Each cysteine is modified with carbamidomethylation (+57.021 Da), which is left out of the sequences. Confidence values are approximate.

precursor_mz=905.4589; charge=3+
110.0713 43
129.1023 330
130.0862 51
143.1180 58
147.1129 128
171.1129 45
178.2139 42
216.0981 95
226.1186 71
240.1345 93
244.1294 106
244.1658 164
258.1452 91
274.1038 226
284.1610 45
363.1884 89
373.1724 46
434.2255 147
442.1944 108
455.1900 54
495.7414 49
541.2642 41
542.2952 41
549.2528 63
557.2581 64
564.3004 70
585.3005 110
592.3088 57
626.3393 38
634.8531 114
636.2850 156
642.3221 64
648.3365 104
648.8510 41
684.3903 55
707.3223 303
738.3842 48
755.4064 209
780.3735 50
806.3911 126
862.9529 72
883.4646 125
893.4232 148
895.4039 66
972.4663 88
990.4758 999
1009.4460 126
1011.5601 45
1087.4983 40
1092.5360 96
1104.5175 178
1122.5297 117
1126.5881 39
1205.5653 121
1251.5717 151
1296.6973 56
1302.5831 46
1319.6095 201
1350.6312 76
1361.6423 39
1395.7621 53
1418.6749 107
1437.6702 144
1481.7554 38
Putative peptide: KN[Deamidated]NNLGIQKDGIVNTNPSVASDASEK
Match probability: 65%
Could also be: KNNN[Deamidated]LGIQKDGIVNTNPSVASDASEK - 20%; KNN[Deamidated]NLGIQKDGIVNTNPSVASDASEK - 15%
Observed mass: 2713.355 Da
Peak identities (top candidate):
- y1-H2O, 129.1023
- y1-NH3, 130.0862
- int LG-CO, 143.1180
- y1, 147.1129
- int LG, 171.1129
- int NT, 216.0981
- b2-H2O, 226.1186
- b2, 244.1294
- y2-H2O, 258.1452
- int ASD, 274.1038
- int PSV, 284.1610
- y3, 363.1884
- int VASD, 373.1724
- y4, 434.2255
- b4-NH3, 455.1900
- y10++, 495.7414
- y5, 549.2528
- int PSVASD, 557.2581
- b5, 585.3005
- b11++, 592.3088
- y6, 636.2850
- b6, 642.3221
- b12++, 648.8510
- y7, 707.3223
- b7-NH3, 738.3842
- b7, 755.4064
- y8, 806.3911
- b16++, 862.9529
- b8, 883.4646
- y9, 893.4232
- y10-H2O, 972.4663
- y10, 990.4758
- b9, 1011.5601
- y11-NH3, 1087.4983
- y11, 1104.5175
- b10, 1126.5881
- y12, 1205.5653
- b12, 1296.6973
- y13-NH3, 1302.5831
- y13, 1319.6095
- b13, 1395.7621
- y14, 1418.6749

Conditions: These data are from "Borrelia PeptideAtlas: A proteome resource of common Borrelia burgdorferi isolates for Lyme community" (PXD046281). This sample is of Borreliella burgdorferi origin.